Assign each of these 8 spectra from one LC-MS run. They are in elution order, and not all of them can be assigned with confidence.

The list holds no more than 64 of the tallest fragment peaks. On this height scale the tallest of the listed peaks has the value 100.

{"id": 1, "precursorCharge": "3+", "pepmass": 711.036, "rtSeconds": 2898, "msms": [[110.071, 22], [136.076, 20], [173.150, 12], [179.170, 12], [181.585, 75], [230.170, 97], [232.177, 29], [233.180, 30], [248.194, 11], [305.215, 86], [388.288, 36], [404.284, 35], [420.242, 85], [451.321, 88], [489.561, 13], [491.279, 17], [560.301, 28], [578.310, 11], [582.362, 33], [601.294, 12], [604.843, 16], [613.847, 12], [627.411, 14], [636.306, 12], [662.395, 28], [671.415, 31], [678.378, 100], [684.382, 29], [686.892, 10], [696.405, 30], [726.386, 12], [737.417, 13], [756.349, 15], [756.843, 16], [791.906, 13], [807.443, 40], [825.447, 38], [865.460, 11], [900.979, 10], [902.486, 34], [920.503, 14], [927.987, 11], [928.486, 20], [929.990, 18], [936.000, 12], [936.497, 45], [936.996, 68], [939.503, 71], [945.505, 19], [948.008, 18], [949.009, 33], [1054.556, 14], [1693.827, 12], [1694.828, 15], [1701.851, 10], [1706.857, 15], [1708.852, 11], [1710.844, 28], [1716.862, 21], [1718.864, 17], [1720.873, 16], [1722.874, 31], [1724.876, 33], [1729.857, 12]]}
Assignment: (tmtpro)-DAS(ph)TK(tmtpro)DENMK(tmtpro)
Probability: 70%
Lower-ranked matches: (tmtpro)-DAST(ph)K(tmtpro)DENMK(tmtpro), 30%
The doubt is over which residue is modified.
Matched peaks (top candidate):
- 305.215: intact tag
- 420.242: b1
- 451.321: y1
- 491.279: b2
- 560.301: b3-H3PO4
- 582.362: y2
- 604.843: b6-H3PO4^2
- 678.378: p-H3PO4^3
- 686.892: y6^2
- 696.405: y3
- 726.386: b8-H3PO4^2
- 737.417: y7^2
- 791.906: b9-H3PO4^2
- 807.443: y4-H2O
- 825.447: y4
- 1694.828: y9-NH3

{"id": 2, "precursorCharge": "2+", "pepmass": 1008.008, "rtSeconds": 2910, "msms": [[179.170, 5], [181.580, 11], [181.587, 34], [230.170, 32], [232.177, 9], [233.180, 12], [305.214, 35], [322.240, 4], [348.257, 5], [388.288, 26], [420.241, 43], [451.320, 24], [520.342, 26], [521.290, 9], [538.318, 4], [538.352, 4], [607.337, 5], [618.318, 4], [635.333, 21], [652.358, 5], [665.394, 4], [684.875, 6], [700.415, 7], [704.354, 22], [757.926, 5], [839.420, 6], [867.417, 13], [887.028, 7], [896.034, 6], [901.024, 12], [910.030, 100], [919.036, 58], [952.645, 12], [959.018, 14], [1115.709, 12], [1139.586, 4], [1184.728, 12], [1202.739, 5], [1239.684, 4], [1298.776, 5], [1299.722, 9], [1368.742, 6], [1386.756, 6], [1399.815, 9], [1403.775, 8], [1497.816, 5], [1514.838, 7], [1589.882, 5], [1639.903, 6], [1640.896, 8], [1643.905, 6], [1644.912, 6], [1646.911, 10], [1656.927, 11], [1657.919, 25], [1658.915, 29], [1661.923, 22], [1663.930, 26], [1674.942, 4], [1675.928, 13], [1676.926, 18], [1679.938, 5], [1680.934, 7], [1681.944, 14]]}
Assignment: (tmtpro)-DTNS(ph)YK(tmtpro)S(ph)K(tmtpro)
Probability: 99%
Modified residues: a TMTpro tag on the N-terminus, phosphorylation on S4, a TMTpro tag on K6, phosphorylation on S7 and a TMTpro tag on K8 | Molecular formula: C63[13C]21H140N14[15N]6O31P2 | Calculated mass: 2013.9995 Da
Matched peaks:
- 305.214: intact tag
- 420.241: b1
- 451.320: y1
- 520.342: y2-H3PO4
- 521.290: b2
- 618.318: y2
- 635.333: b3
- 704.354: b4-H3PO4
- 867.417: b5-H3PO4
- 952.645: y3-H3PO4
- 959.018: p-H3PO4^2
- 1115.709: y4-H3PO4
- 1299.722: b6-H3PO4

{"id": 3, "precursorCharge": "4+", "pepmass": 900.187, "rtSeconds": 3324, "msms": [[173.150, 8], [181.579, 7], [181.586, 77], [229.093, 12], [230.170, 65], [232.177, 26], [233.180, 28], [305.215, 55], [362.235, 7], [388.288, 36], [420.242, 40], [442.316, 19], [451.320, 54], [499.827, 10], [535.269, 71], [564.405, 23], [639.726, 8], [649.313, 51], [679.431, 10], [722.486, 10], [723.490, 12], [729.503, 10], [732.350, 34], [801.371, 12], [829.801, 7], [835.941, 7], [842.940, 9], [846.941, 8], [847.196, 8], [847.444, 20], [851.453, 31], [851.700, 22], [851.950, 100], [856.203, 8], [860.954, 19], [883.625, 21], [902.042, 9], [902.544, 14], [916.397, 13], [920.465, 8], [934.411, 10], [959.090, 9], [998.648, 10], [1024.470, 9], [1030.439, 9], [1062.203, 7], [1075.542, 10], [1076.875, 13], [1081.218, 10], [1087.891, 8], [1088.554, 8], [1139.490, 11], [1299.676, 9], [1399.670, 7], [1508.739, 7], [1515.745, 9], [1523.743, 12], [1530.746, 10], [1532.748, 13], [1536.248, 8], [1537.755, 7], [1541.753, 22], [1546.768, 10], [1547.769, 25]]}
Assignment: (tmtpro)-DDNT(ph)S(ph)DNNNNNINK(tmtpro)EEDK(tmtpro)K(tmtpro)
Probability: 90%
Modified residues: a TMTpro tag on the N-terminus, phosphorylation on T4, phosphorylation on S5, a TMTpro tag on K14, a TMTpro tag on K18 and a TMTpro tag on K19 | Molecular formula: C117[13C]28H239N33[15N]8O59P2 | Calculated mass: 3596.7139 Da
Matched peaks:
- 305.215: intact tag
- 420.242: b1
- 442.316: y2^2
- 451.320: y1
- 499.827: y3^2
- 535.269: b2
- 649.313: b3
- 732.350: b4-H3PO4
- 883.625: y2
- 902.042: y7^2
- 902.544: y7^2 13C
- 998.648: y3

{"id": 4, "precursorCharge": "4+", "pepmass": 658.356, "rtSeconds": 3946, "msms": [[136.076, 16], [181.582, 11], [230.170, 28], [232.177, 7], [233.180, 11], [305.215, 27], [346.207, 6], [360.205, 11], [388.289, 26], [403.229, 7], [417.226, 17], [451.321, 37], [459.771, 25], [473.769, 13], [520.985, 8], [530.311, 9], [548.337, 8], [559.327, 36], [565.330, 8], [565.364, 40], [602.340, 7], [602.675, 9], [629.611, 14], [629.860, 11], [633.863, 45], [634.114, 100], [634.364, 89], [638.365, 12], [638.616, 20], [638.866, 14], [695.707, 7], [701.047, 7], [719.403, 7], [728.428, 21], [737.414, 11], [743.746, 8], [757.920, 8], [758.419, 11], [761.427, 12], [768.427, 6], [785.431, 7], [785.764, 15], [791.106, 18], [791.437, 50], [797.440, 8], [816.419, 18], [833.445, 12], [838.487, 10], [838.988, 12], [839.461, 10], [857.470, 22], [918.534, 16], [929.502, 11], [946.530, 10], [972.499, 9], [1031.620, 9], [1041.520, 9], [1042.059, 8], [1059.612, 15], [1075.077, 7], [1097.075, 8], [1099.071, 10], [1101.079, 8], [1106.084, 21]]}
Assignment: (tmtpro)-REENIIK(tmtpro)S(ph)DEYNK(tmtpro)
Probability: 99%
Modified residues: a TMTpro tag on the N-terminus, a TMTpro tag on K7, phosphorylation on S8 and a TMTpro tag on K13 | Molecular formula: C93[13C]21H188N23[15N]6O38P | Calculated mass: 2629.3934 Da
Matched peaks:
- 136.076: Y immonium
- 305.215: intact tag
- 360.205: b3^2
- 417.226: b4^2
- 451.321: y1
- 473.769: b5^2
- 530.311: b6^2
- 548.337: y2-NH3
- 565.364: y2
- 633.863: p-H3PO4^4
- 634.114: p-H3PO4^4 13C
- 634.364: p-H3PO4^4 13C2
- 719.403: b3
- 728.428: y3
- 737.414: y7-H3PO4^2
- 816.419: b4-NH3
- 833.445: b4
- 838.487: b9-H3PO4^2
- 838.988: b9-H3PO4^2 13C
- 839.461: y4-H2O
- 857.470: y4
- 918.534: a5
- 929.502: b5-NH3
- 946.530: b5
- 972.499: y5
- 1031.620: a6
- 1041.520: y6-H3PO4
- 1059.612: b6

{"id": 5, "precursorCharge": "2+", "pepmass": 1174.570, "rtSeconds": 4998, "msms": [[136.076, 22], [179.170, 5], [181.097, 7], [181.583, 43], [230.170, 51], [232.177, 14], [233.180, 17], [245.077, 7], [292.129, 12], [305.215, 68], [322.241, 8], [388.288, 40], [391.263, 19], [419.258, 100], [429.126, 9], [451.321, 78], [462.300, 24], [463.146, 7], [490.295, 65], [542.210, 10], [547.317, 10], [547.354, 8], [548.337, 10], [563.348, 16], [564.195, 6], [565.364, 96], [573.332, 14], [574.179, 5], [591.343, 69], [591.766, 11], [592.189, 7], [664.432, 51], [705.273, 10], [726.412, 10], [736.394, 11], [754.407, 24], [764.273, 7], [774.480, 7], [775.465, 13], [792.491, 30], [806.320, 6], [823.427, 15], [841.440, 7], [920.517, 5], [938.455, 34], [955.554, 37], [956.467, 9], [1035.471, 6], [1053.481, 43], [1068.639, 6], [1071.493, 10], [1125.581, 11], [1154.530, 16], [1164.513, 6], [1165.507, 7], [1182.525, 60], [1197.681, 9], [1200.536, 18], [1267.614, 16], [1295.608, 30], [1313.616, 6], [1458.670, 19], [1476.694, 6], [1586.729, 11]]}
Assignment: (tmtpro)-NATYS(ph)DDEIYQVNK(tmtpro)
Probability: 99%
Modified residues: a TMTpro tag on the N-terminus, phosphorylation on S5 and a TMTpro tag on K14 | Molecular formula: C87[13C]14H157N20[15N]4O37P | Calculated mass: 2347.1230 Da
Matched peaks:
- 136.076: Y immonium
- 245.077: internal DE
- 292.129: internal YQ
- 305.215: intact tag
- 391.263: a1
- 419.258: b1
- 451.321: y1
- 462.300: a2
- 490.295: b2
- 547.354: y2-H2O
- 548.337: y2-NH3
- 563.348: a3
- 565.364: y2
- 573.332: b3-H2O
- 591.343: b3
- 664.432: y3
- 726.412: a4
- 736.394: b4-H2O
- 754.407: b4
- 774.480: y4-H2O
- 775.465: y4-NH3
- 792.491: y4
- 823.427: b5-H3PO4
- 938.455: b6-H3PO4
- 955.554: y5
- 1053.481: b7-H3PO4
- 1068.639: y6
- 1125.581: p-H3PO4^2
- 1182.525: b8-H3PO4
- 1197.681: y7
- 1295.608: b9-H3PO4
- 1458.670: b10-H3PO4
- 1586.729: b11-H3PO4

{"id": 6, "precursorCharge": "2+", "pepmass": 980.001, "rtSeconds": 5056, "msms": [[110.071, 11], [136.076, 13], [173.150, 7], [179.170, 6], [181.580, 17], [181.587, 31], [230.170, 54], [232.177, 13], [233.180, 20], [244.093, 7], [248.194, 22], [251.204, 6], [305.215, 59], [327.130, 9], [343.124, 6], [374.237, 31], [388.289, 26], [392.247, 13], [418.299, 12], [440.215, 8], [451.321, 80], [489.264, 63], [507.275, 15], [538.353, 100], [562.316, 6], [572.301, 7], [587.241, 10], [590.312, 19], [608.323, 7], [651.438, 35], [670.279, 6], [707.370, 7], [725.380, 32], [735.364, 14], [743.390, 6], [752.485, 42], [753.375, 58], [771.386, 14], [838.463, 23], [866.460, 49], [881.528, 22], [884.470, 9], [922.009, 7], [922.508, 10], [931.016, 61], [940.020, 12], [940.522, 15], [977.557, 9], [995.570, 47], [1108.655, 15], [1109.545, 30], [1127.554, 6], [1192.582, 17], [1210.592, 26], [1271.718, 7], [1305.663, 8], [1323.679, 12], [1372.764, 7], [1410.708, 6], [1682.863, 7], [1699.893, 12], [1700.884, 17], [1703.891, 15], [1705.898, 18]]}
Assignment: (tmtpro)-S(ph)DTYINETISK(tmtpro)
Probability: 95%
Lower-ranked matches: (tmtpro)-SDT(ph)YINETISK(tmtpro), 5%
The doubt is over which residue is modified.
Modified residues: a TMTpro tag on the N-terminus, phosphorylation on S1 and a TMTpro tag on K11 | Molecular formula: C70[13C]14H138N15[15N]4O31P | Calculated mass: 1957.9895 Da
Matched peaks (top candidate):
- 136.076: Y immonium
- 244.093: internal NE
- 305.215: intact tag
- 451.321: y1
- 489.264: b2-H3PO4
- 538.353: y2
- 587.241: b2
- 590.312: b3-H3PO4
- 651.438: y3
- 670.279: b3-H2O
- 752.485: y4
- 753.375: b4-H3PO4
- 866.460: b5-H3PO4
- 881.528: y5
- 931.016: p-H3PO4^2
- 977.557: y6-H2O
- 995.570: y6
- 1108.655: y7
- 1109.545: b7-H3PO4
- 1210.592: b8-H3PO4
- 1271.718: y8
- 1323.679: b9-H3PO4
- 1372.764: y9
- 1410.708: b10-H3PO4

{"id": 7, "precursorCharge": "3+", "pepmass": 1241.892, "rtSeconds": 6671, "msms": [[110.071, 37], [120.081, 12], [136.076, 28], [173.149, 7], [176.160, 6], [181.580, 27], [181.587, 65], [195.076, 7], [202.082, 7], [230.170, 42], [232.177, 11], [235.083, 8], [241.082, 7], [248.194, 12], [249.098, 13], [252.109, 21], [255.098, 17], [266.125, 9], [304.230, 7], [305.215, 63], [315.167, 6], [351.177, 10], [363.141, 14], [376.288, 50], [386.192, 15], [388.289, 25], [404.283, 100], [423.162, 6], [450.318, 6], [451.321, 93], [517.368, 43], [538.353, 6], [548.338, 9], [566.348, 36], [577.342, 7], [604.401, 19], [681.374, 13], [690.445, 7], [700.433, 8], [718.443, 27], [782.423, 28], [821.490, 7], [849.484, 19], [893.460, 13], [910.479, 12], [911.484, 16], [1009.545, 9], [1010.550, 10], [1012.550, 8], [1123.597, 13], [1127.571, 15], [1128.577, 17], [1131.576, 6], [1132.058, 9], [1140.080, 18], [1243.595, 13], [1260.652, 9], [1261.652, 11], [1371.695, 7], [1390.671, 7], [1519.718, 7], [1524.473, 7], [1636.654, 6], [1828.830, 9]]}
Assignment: (tmtpro)-VISNMYDDFES(ph)NQT(ph)NIQHNVQTDDK(tmtpro)
Probability: 99%
Modified residues: a TMTpro tag on the N-terminus, phosphorylation on S11, phosphorylation on T14 and a TMTpro tag on K25 | Molecular formula: C139[13C]14H239N37[15N]4O60P2S | Calculated mass: 3722.6458 Da
Matched peaks:
- 110.071: H immonium
- 120.081: F immonium
- 136.076: Y immonium
- 202.082: internal SN
- 252.109: internal HN
- 266.125: internal QH
- 305.215: intact tag
- 315.167: internal ISN
- 351.177: internal HNV
- 376.288: a1
- 404.283: b1
- 451.321: y1
- 517.368: b2
- 548.338: y2-H2O
- 566.348: y2
- 604.401: b3
- 681.374: y3
- 690.445: a4
- 700.433: b4-H2O
- 718.443: b4
- 782.423: y4
- 821.490: a5
- 849.484: b5
- 893.460: y5-NH3
- 910.479: y5
- 1009.545: y6
- 1010.550: y6 13C
- 1012.550: b6
- 1123.597: y7
- 1127.571: b7
- 1128.577: b7 13C
- 1260.652: y8
- 1261.652: y8 13C
- 1371.695: y9-NH3

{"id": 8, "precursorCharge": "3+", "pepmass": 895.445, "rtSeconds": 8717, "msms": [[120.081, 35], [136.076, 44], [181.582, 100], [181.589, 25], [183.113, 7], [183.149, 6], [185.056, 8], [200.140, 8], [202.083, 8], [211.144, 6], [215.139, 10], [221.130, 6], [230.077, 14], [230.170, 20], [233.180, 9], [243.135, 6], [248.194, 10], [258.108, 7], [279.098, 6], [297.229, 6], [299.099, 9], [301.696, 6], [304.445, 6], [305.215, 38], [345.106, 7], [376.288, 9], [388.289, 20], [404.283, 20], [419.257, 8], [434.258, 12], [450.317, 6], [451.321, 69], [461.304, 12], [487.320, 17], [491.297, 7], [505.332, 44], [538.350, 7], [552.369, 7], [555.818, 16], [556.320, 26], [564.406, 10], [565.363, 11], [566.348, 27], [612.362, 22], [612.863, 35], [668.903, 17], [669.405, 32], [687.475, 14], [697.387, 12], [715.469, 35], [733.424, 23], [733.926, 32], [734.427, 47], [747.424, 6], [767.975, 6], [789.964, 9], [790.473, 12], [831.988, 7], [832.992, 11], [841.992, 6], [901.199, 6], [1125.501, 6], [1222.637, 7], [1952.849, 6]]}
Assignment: (tmtpro)-EK(tmtpro)DEIIEITFNDNDS(ph)TI
Probability: 45%
Lower-ranked matches: (tmtpro)-EK(tmtpro)DEIIEITFNDNDST(ph)I, 20%; (tmtpro)-EK(tmtpro)DEIIEIT(ph)FNDNDSTI, 20%
The doubt is over which residue is modified.
Matched peaks (top candidate):
- 120.081: F immonium
- 215.139: y2-H2O
- 305.215: intact tag
- 434.258: b1
- 491.297: b3^2
- 555.818: b4^2
- 612.362: b5^2
- 668.903: b6^2
- 733.424: b7^2
- 733.926: b7^2 13C
- 734.427: b7^2 13C2
- 789.964: b8^2
- 790.473: b8^2 13C

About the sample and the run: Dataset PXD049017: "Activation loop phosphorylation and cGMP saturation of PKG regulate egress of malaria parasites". Sample source (organism): Plasmodium falciparum 3D7. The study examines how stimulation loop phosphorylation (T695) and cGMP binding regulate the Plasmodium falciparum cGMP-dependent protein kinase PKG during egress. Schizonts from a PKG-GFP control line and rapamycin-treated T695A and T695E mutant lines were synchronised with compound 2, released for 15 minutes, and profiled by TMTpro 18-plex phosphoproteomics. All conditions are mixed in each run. The sample: strain: 3D7; material: schizonts; treatment: compound 2 for 2 h then washout for 15 min; extract: phosphopeptides (SMOAC TiO2 and Fe-NTA), high pH reversed-phase fraction; tmt mix: PKG-GFP control, pkg T695A and pkg T695E lines (rapamycin treated), 3 biological x 2 technical replicates; fraction: 4. The enzyme used for digestion was trypsin. Fragmentation was carried out by HCD, with Orbitrap Eclipse as the instrument.